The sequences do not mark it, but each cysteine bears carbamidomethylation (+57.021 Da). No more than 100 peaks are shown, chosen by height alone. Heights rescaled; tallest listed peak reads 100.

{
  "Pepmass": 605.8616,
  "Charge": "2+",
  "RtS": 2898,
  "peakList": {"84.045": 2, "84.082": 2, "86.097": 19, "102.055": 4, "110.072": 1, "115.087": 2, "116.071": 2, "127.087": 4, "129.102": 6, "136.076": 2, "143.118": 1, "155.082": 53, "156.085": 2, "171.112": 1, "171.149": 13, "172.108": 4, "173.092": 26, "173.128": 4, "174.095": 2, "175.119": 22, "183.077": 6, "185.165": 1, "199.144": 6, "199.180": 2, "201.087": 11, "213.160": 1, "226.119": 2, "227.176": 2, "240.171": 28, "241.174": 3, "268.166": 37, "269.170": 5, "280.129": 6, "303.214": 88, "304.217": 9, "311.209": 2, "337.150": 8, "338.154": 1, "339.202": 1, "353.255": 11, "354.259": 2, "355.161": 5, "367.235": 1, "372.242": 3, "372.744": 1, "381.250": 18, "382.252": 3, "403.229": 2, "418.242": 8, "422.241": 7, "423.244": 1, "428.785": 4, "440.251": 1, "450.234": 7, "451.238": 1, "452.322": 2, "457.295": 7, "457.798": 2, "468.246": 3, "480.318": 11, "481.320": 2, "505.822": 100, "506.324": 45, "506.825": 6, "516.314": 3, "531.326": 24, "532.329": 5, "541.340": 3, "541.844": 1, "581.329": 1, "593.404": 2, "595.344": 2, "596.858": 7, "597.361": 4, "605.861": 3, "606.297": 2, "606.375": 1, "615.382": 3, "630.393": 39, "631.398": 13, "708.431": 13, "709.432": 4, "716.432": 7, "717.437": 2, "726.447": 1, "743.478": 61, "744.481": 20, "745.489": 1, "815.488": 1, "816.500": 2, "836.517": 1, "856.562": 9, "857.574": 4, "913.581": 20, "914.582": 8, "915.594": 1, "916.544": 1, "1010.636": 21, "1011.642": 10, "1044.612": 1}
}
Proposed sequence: EAPGILVIDKR
Conf.: confident
PTMs: none
Calculated monoisotopic mass: 1209.7081 Da
Error: +0.4 ppm
Share of listed intensity explained: 84%
Bonds covered: 10 of 10
Protein match: Aspartate-semialdehyde dehydrogenase (asd, A1B5R5)
Taxon: Paracoccus denitrificans
Measured neutral mass: 1209.709 Da
Marked peaks: {"505.822": "y9++", "303.214": "y2", "743.478": "y6", "155.082": "int. PG", "506.324": "y9++ isotope", "630.393": "y5", "268.166": "int. PGI", "173.092": "a2", "531.326": "y4", "175.119": "y1", "1010.636": "y9", "744.481": "y6 isotope", "913.581": "y8", "86.097": "immonium L/I", "381.250": "int. PGIL", "631.398": "y5 isotope", "201.087": "b2", "480.318": "int. PGILV", "1011.642": "y9 isotope", "856.562": "y7", "304.217": "y2 isotope", "914.582": "y8 isotope", "337.150": "b4-H2O", "418.242": "y3", "596.858": "parent-H2O++", "450.234": "b5-H2O", "457.295": "y8++", "183.077": "b2-H2O", "280.129": "b3-H2O", "506.825": "y9++ 2nd isotope", "532.329": "y4 isotope", "355.161": "b4", "269.170": "int. PGI isotope", "428.785": "y7++", "127.087": "int. PG-CO", "102.055": "a1", "597.361": "parent-H2O++ isotope", "382.252": "int. PGIL isotope", "468.246": "b5", "605.861": "parent++", "541.340": "y10++", "372.242": "y6++", "226.119": "int. APG", "593.404": "int. PGILVI", "199.180": "int. IL-CO", "156.085": "int. PG isotope", "174.095": "a2 isotope", "84.082": "immonium K-NH3", "84.045": "immonium E-H2O", "457.798": "y8++ isotope", "227.176": "int. IL", "481.320": "int. PGILV isotope", "440.251": "a5", "451.238": "b5-H2O isotope", "213.160": "int. LV", "339.202": "int. APGI", "185.165": "int. LV-CO", "171.112": "int. GI", "338.154": "b4-H2O isotope", "745.489": "y6 2nd isotope", "143.118": "int. GI-CO", "372.744": "y6++ isotope", "541.844": "y10++ isotope", "726.447": "y6-NH3", "581.329": "b6"}
Looks chimeric with: VVSDKNEQTVTVLVER/3 at m/z 606.00, with b2 199.144, y3 403.229, y4 516.314, y5 615.382, y6 716.432, y8 916.544, y9 1044.612

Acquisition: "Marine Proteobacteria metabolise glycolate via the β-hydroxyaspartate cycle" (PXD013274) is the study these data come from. Sampled organism(s): Paracoccus denitrificans PD1222. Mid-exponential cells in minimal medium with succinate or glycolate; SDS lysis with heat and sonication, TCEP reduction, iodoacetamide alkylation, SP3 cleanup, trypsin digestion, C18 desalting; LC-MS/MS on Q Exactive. Sample conditions: strain: PD1222; material: cells; time: mid-exponential phase; extract: SDS lysate, tryptic peptides (SP3). Digestion was done with trypsin. Mass spectrometer used: Q Exactive.